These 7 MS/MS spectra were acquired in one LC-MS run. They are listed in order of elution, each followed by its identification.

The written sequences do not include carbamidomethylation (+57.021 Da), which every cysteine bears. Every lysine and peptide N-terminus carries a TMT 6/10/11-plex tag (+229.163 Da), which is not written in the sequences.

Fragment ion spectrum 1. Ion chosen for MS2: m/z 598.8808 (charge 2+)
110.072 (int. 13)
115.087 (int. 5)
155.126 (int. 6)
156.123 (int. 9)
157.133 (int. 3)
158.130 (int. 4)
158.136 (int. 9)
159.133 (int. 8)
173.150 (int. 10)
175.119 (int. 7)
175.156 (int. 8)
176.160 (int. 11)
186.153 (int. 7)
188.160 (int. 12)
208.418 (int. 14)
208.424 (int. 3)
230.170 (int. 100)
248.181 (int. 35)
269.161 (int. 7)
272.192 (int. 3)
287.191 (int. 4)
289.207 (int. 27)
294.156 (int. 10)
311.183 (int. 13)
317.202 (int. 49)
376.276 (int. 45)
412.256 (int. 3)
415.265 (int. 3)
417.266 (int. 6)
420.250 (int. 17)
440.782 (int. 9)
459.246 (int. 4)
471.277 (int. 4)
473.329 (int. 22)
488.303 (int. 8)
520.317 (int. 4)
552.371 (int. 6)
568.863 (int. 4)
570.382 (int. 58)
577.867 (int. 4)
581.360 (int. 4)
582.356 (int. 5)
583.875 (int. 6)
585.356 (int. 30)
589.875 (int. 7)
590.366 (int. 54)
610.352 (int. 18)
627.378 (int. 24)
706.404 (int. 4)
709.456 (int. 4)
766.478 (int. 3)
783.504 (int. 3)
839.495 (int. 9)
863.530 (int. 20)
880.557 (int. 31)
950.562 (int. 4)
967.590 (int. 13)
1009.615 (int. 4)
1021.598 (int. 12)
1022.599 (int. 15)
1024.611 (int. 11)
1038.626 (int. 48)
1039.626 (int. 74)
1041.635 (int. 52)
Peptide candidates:
- SPGRPPK | near certain
PTMs: only the fixed ones; Chemical formula: C48[13C]8H95N13[15N]2O13; Calculated monoisotopic mass: 1195.7443 Da; Bonds covered: 6 of 6; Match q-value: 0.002; From protein: Delta(14)-sterol reductase LBR (LBR, Q14739)
Peak assignments: intact tag (230.170), a1 (289.207), internal-PGR (311.183), b1 (317.202), y1 (376.276), y6^2+ (440.782), b3 (471.277), y2 (473.329), y3-H2O (552.371), y3 (570.382), prec-H2O^2+ (589.875), prec-NH3^2+ (590.366), b4-NH3 (610.352), b4 (627.378), y4-NH3 (709.456), y5-NH3 (766.478), y5 (783.504), y6-NH3 (863.530), y6 (880.557)

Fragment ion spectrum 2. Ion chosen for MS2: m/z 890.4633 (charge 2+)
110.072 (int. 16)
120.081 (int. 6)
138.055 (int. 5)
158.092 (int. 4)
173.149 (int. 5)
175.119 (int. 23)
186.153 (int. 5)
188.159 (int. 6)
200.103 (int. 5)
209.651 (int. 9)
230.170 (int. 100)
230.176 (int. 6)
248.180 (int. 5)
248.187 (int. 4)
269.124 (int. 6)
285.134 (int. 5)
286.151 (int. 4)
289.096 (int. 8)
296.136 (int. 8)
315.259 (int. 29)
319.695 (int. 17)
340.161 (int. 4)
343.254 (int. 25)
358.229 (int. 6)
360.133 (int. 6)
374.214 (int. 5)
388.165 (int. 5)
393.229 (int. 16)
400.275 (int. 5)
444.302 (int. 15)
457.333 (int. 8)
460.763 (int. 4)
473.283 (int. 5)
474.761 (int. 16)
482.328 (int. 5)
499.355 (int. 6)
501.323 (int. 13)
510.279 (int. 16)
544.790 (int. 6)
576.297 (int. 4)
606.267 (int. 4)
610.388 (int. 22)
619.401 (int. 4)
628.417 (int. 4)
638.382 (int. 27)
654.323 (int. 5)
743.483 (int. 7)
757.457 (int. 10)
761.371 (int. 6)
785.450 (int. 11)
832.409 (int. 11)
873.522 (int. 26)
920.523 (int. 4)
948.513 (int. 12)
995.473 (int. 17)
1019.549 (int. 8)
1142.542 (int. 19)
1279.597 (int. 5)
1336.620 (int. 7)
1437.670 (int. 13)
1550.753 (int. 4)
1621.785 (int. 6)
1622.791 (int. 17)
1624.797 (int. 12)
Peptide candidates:
- ITGHFYACQVAQR | near certain
PTMs: only the fixed ones; Chemical formula: C76[13C]4H123N22[15N]O21S; Calculated monoisotopic mass: 1778.9089 Da; Bonds covered: 10 of 12; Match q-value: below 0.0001; From protein: Insulin-like growth factor 2 mRNA-binding protein 3 (IGF2BP3, O00425)
Peak assignments: imm. H (110.072), imm. F (120.081), y1-NH3 (158.092), y1 (175.119), internal-AQ (200.103), intact tag (230.170), internal-HF (285.134), y2-NH3 (286.151), internal-CQ (289.096), internal-TGH (296.136), a1 (315.259), b1 (343.254), internal-ACQ (360.133), y3 (374.214), internal-CQV (388.165), b2 (444.302), y4 (473.283), b6^2+ (474.761), b3 (501.323), b7^2+ (510.279), a4 (610.388), b4 (638.382), b9^2+ (654.323), a5 (757.457), y6 (761.371), b5 (785.450), y7 (832.409), a6 (920.523), b6 (948.513), y8 (995.473), b7 (1019.549), y9 (1142.542), y10 (1279.597), y11 (1336.620), y12 (1437.670)

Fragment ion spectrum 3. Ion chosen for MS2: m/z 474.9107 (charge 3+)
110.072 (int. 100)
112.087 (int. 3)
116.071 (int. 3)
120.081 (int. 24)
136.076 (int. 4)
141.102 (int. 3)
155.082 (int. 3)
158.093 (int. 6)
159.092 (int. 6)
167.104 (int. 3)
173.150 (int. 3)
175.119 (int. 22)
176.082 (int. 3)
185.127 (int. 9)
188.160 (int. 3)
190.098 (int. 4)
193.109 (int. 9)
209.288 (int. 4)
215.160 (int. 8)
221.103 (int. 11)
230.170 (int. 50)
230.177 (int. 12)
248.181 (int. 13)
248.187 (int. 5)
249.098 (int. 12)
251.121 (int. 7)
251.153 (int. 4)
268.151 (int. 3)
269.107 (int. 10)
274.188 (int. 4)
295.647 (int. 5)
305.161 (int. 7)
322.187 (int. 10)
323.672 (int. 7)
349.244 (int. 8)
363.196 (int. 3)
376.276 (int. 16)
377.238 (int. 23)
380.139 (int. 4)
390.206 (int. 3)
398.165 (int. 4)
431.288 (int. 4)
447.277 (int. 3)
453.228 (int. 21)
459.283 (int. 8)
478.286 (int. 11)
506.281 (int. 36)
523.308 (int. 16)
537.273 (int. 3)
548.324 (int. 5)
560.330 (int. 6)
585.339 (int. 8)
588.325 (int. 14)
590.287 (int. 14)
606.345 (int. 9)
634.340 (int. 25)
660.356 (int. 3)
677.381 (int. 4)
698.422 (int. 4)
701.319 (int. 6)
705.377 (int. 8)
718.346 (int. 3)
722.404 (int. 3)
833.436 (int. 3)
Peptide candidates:
- FEQAQHMFR | near certain
PTMs: only the fixed ones; Chemical formula: C61[13C]4H96N17[15N]O16S; Calculated monoisotopic mass: 1421.7077 Da; Bonds covered: 8 of 8; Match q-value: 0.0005; From protein: Partitioning defective 3 homolog (PARD3, Q8TEW0)
Peak assignments: imm. H (110.072), imm. R-NH3 (112.087), imm. F (120.081), y1-NH3 (158.093), y1 (175.119), intact tag (230.170), internal-HM (269.107), y4^2+ (295.647), y2-NH3 (305.161), y2 (322.187), a1 (349.244), b1 (377.238), y3 (453.228), a2 (478.286), b2 (506.281), y4 (590.287), a3 (606.345), b3 (634.340), a4 (677.381), y5-NH3 (701.319), b4 (705.377), y5 (718.346), b5 (833.436)

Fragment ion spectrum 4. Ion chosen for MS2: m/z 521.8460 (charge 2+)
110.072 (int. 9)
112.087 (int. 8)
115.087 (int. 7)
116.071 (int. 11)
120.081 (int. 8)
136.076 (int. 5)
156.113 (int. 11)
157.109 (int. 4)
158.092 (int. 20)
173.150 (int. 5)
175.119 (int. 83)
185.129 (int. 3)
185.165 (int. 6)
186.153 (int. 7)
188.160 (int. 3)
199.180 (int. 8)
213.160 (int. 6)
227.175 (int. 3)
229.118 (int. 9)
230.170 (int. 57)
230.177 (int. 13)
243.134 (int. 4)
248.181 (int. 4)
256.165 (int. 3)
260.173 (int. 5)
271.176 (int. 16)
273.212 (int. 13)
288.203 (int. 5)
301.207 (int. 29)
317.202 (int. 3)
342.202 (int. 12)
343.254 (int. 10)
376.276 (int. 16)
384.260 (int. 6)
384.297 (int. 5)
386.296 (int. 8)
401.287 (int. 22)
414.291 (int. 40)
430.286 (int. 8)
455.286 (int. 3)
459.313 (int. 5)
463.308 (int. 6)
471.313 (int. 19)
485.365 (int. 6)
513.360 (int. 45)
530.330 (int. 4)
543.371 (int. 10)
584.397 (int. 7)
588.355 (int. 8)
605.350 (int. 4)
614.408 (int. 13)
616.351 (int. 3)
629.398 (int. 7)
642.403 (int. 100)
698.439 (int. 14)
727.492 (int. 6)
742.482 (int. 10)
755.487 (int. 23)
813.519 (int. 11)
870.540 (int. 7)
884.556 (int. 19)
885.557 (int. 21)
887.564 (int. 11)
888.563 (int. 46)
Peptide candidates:
- ALVELLR | near certain
PTMs: only the fixed ones; Chemical formula: C45[13C]4H88N11[15N]O12; Calculated monoisotopic mass: 1041.6749 Da; Bonds covered: 6 of 6; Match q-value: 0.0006; From protein: Rho guanine nucleotide exchange factor 2 (ARHGEF2, Q92974)
Peak assignments: imm. R-NH3 (112.087), y1-H2O (157.109), y1-NH3 (158.092), y1 (175.119), internal-LV-CO (185.165), internal-LL-CO (199.180), internal-LV (213.160), internal-LL (227.175), internal-VE (229.118), intact tag (230.170), internal-EL (243.134), y2-NH3 (271.176), a1 (273.212), y2 (288.203), b1 (301.207), internal-LVE (342.202), y3-NH3 (384.260), a2 (386.296), y3 (401.287), b2 (414.291), internal-LVEL (455.286), a3 (485.365), b3 (513.360), y4 (530.330), a4 (614.408), y5 (629.398), b4 (642.403), a5 (727.492), y6 (742.482), b5 (755.487)

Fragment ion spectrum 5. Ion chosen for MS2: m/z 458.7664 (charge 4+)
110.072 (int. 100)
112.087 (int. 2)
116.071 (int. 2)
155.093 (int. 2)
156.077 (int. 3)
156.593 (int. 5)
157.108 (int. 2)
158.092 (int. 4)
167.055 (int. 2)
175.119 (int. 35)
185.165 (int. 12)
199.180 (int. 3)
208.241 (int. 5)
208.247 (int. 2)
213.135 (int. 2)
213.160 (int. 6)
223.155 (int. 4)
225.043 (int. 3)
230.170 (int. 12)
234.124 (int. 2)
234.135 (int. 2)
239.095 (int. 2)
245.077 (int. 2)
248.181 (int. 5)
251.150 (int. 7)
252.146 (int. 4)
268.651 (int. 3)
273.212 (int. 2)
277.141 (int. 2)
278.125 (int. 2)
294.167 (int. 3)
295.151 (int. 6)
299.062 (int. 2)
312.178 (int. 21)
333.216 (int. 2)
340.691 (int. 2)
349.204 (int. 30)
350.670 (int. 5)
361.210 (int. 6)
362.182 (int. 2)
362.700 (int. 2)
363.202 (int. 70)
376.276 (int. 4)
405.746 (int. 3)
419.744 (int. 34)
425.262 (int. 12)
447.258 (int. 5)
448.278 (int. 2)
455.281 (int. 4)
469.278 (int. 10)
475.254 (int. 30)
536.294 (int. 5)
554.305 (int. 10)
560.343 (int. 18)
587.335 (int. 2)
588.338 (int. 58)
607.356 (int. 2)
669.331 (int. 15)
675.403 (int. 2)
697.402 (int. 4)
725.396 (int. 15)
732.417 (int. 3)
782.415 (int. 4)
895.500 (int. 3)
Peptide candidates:
- MNLHLVLIDELHR | near certain
PTMs: only the fixed ones; Chemical formula: C79[13C]4H139N22[15N]O21S; Calculated monoisotopic mass: 1831.0341 Da; Bonds covered: 12 of 12; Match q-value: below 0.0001; From protein: Exocyst complex component 4 (EXOC4, Q96A65)
Peak assignments: imm. H (110.072), imm. R-NH3 (112.087), y2^2+ (156.593), y1-H2O (157.108), y1-NH3 (158.092), y1 (175.119), internal-LV-CO (185.165), y3^2+ (213.135), internal-LV (213.160), internal-LH-CO (223.155), intact tag (230.170), internal-DE (245.077), internal-LH (251.150), y4-H2O^2+ (268.651), y2-H2O (294.167), y2-NH3 (295.151), y2 (312.178), a1 (333.216), b1 (361.210), b4^2+ (363.202), b5^2+ (419.744), y3 (425.262), a2 (447.258), b6^2+ (469.278), b2 (475.254), y4-H2O (536.294), y4 (554.305), a3 (560.343), b3 (588.338), y5 (669.331), a4 (697.402), b4 (725.396), y6 (782.415), y7 (895.500)

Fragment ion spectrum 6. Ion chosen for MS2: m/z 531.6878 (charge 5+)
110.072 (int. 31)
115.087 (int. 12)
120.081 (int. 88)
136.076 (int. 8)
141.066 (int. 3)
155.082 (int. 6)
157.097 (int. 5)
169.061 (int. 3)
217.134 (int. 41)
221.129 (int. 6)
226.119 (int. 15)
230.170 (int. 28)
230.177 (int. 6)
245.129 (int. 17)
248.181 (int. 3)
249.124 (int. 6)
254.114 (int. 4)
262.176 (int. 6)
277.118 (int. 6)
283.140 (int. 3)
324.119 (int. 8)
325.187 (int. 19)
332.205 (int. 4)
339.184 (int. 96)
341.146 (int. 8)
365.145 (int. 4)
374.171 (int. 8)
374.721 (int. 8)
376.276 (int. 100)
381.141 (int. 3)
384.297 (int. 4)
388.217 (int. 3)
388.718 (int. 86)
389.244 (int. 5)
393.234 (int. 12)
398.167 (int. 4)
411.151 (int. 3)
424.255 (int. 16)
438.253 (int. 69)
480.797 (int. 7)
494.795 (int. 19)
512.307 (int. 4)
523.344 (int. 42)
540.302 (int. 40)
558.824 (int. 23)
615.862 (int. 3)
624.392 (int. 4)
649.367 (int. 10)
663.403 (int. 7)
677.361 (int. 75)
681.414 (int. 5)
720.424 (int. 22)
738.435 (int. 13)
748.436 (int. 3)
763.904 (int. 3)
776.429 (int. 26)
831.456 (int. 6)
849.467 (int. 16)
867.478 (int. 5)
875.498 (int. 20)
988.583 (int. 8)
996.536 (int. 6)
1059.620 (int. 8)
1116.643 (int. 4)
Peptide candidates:
- YFHVVIAGPQDSPFEGGTFK | near certain
PTMs: only the fixed ones; Chemical formula: C120[13C]8H186N26[15N]2O33; Calculated monoisotopic mass: 2653.3946 Da; Bonds covered: 14 of 19; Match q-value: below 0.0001; From protein: Ubiquitin-conjugating enzyme E2 N (UBE2N, P61088)
Peak assignments: imm. H (110.072), imm. F (120.081), imm. Y (136.076), internal-GP (155.082), internal-PF-CO (217.134), internal-TF-CO (221.129), internal-PQ (226.119), intact tag (230.170), internal-PF (245.129), internal-TF (249.124), y2^2+ (262.176), internal-FE (277.118), internal-GPQ (283.140), y4-H2O^2+ (332.205), b3^2+ (339.184), internal-PQD (341.146), internal-PFE (374.171), y1 (376.276), b4^2+ (388.718), b1 (393.234), internal-GPQD (398.167), b5^2+ (438.253), b6^2+ (494.795), a2 (512.307), y2 (523.344), b2 (540.302), b8^2+ (558.824), y3 (624.392), a3 (649.367), y4-H2O (663.403), b3 (677.361), y4 (681.414), y5-H2O (720.424), y5 (738.435), a4 (748.436), b4 (776.429), y6-H2O (849.467), y6 (867.478), b5 (875.498), b6 (988.583), y7-H2O (996.536), b7 (1059.620), b8 (1116.643)

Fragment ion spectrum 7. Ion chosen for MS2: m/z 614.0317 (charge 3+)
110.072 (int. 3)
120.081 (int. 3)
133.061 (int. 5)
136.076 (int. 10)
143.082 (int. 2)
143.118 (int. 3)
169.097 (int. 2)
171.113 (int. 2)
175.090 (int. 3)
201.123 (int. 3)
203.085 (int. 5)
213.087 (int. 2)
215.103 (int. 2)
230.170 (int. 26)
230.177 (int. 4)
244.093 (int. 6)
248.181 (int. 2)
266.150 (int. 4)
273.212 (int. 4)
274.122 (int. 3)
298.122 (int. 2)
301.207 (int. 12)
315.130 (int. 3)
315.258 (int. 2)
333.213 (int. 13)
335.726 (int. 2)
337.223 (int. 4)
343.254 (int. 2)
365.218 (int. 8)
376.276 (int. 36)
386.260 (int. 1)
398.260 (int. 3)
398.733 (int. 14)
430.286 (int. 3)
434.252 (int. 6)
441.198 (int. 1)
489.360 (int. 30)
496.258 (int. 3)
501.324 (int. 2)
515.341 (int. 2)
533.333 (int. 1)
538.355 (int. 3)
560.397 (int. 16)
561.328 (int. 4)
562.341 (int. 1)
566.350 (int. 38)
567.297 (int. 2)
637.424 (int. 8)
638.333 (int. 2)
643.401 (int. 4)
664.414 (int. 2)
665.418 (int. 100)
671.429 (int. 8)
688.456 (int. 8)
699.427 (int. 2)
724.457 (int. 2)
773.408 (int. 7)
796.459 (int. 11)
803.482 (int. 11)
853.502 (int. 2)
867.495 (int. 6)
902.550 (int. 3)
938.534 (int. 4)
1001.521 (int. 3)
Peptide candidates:
- APPAVMAAVDQALK | near certain
PTMs: only the fixed ones; Chemical formula: C77[13C]8H144N18[15N]2O22S; Calculated monoisotopic mass: 1839.0694 Da; Bonds covered: 12 of 13; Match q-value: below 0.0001; From protein: Peroxisomal 2,4-dienoyl-CoA reductase [(3E)-enoyl-CoA-producing] (DECR2, Q9NUI1)
Peak assignments: internal-AA (143.082), internal-AV-CO (143.118), internal-PA (169.097), internal-AV (171.113), internal-MA-CO (175.090), internal-MA (203.085), internal-VD (215.103), intact tag (230.170), internal-DQ (244.093), internal-PPA (266.150), a1 (273.212), internal-MAA (274.122), b1 (301.207), internal-DQA (315.130), internal-PPAV (365.218), y1 (376.276), b2 (398.260), y2 (489.360), internal-PPAVM (496.258), a4 (538.355), y3 (560.397), b4 (566.350), internal-PPAVMA (567.297), a5 (637.424), b5 (665.418), y4-NH3 (671.429), y4 (688.456), b6 (796.459), y5 (803.482), b7 (867.495), y6 (902.550), b8 (938.534)

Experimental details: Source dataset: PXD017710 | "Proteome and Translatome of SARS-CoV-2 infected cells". The analysed material came from Homo sapiens. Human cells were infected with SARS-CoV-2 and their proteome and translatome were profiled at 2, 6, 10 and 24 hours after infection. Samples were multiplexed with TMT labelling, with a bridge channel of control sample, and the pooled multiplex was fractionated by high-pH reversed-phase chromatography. Conditions of this sample: run type: fraction series; material: cells; fraction: 6. Enzymatic digestion was performed using trypsin. How were the spectra acquired? On Q Exactive HF, using HCD.